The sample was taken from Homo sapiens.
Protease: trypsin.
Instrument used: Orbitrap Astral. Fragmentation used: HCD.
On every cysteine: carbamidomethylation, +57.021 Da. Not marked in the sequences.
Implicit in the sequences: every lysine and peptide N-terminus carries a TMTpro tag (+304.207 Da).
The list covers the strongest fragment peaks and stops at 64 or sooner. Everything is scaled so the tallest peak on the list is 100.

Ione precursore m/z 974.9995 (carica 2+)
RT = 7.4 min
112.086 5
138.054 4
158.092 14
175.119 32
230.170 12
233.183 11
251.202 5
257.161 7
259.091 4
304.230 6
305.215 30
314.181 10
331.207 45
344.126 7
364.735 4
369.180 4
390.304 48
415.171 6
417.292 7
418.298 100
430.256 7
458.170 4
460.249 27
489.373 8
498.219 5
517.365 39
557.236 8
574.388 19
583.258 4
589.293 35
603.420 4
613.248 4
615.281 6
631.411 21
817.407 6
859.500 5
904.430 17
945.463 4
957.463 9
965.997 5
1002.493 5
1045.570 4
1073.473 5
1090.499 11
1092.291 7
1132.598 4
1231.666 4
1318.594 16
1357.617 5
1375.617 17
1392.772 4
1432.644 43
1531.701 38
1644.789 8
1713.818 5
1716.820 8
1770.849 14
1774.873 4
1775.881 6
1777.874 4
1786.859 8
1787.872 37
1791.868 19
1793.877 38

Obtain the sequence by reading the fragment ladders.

Precursor (2+) at m/z 974.9995: neutral mass 1947.984 Da.

We read the y series from the C-terminus, starting from water plus a proton (19.018):
y1 175.119: +156.101 = R
y 331.207: +156.088 = a gap consistent with R, or G + V
y 460.249: +129.042 = E
y 589.293: +129.044 = E
y 817.407: +228.114 = a gap consistent with D + L/I, or E + V
y 904.430: +87.023 = S
y 1090.499: +186.069 = a gap consistent with W, or A + D, or E + G
y 1318.594: +228.095 = a gap consistent with D + L/I, or E + V, or M + P, or N + N
y 1375.617: +57.023 = G
y 1432.644: +57.027 = G
y 1531.701: +99.057 = V
Last y ion to whole peptide (MH+): 417.29 = L/I with the terminal +304.21

b-ion series, N-terminus onward, starting at 1.007 (a proton):
b1 418.298: +417.291 = L/I with the terminal +304.21
b2 517.365: +99.067 = V
b3 574.388: +57.023 = G
b4 631.411: +57.023 = G
b6 859.500: +228.089 = a gap consistent with M + P, or N + N
b 1045.570: +186.070 = a gap consistent with W, or A + D, or E + G
b 1132.598: +87.028 = S
b 1231.666: +99.068 = V
b 1774.873: +543.207 = unidentified residues
MH+ less water exceeds the last b ion by 156.11, corresponding to R

Across the two ladders, b 1231.666 to the complement of y 589.293: 129.04 = E

Putting the steps together: LVGG(228.089 Da)(186.070 Da)SVEEE(156.088 Da)R. This is not a full sequence. I and L are not distinguished.

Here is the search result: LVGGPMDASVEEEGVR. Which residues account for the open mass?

- PM: calculated 228.093, observed 228.089
- DA: calculated 186.064, observed 186.070
- GV: calculated 156.090, observed 156.088
Calculated mass 1947.990 Da; observed 1947.984 Da.

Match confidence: 99%
Annotated peaks: 112.086 is Imm-R-NH3, 158.092 is y1-NH3, 175.119 is y1, 257.161 is y2-NH3, 259.091 is internal EE, 305.215 is tag ion, 314.181 is y3-NH3, 331.207 is y3, 344.126 is internal PMD, 390.304 is a1, 418.298 is b1, 460.249 is y4, 489.373 is a2, 517.365 is b2, 574.388 is b3, 589.293 is y5, 631.411 is b4, 817.407 is y7, 859.500 is b6, 904.430 is y8, 957.463 is y9-H2O, 965.997 is parent-H2O++, 1045.570 is b8, 1073.473 is y10-NH3, 1090.499 is y10, 1132.598 is b9, 1231.666 is b10, 1318.594 is y12, 1357.617 is y13-H2O, 1375.617 is y13, 1432.644 is y14, 1531.701 is y15, 1774.873 is b15, 1775.881 is b15 13C